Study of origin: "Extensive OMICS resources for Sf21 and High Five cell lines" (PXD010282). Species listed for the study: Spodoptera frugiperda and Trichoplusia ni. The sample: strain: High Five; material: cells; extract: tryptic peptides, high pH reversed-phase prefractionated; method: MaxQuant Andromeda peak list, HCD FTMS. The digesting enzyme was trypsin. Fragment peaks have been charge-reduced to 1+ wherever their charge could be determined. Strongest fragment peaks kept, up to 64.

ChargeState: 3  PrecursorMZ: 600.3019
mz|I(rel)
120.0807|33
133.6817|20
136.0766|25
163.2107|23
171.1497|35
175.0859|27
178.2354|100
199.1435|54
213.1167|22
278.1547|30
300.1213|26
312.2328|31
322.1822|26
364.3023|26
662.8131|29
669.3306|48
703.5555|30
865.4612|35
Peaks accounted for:
m/z 136.08: imm Y
m/z 171.15: a2
m/z 199.14: b2
m/z 278.15: y2
m/z 300.12: int PSD
m/z 312.23: b3
m/z 662.81: y11^2+
m/z 669.33: y5
Call: VVLYPSDENLIDYMK, fairly confident
Modifications: none | Calculated monoisotopic mass: 1797.8859 Da | Error: -1.1 ppm | Share of listed intensity explained: 45% | Source protein: tRNA(His) guanylyltransferase (LOC113493474, A0A7E5VG56) | Position in protein: 150-164 | Taxon: Trichoplusia ni | Observed mass: 1797.884 Da | Stretches of unproven order: P5-L10, I11-Y13, M14-K15